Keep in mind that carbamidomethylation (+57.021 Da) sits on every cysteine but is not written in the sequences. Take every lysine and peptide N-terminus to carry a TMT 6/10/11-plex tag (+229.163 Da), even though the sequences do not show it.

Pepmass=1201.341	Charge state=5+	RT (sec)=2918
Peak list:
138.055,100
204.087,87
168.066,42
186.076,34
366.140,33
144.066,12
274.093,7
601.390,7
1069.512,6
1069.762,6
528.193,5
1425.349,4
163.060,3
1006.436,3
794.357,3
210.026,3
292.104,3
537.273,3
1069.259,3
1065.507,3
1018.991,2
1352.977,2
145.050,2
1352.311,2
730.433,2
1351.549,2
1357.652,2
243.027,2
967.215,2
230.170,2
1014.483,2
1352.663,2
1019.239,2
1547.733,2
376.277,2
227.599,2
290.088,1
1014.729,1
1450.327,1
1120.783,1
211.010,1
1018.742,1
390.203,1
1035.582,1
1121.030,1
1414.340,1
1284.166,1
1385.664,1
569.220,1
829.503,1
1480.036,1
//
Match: CFPCPDQGCPQMGHYADKFANNTSVEPQK, glycosylated (about 1931 Da of glycan, composition uncertain), taking the precursor as the M+1 isotope peak
Confidence: 0.90
Marked peaks: 138.055: ox HexNAc fragment, 144.066: ox HexNAc fragment, 168.066: ox HexNAc-2H2O, 186.076: ox HexNAc-H2O, 204.087: ox HexNAc, 230.170: intact tag, 366.140: ox HexHexNAc, 376.277: y1, 390.203: b1, 528.193: ox Hex2HexNAc, 537.273: b2, 601.390: y3, 730.433: y4, 794.357: b4, 829.503: y5, 1006.436: b6, 1069.259: Y1++++, 1069.512: Y1++++ 13C, 1069.762: Y1++++ 13C2, 1351.549: b9, 1357.652: Y0+++, 1425.349: Y1+++

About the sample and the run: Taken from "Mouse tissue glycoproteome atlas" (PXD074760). The specimen is from Mus musculus. Recorded for this sample: strain: C57BL/6N; material: small intestine; extract: glycopeptide enriched (ZIC-HILIC); sex: 5 male and 5 female mice plus pooled reference in one TMT set. Peptides were produced with trypsin as the protease. Recorded with HCD fragmentation (instrument: Orbitrap Exploris 240).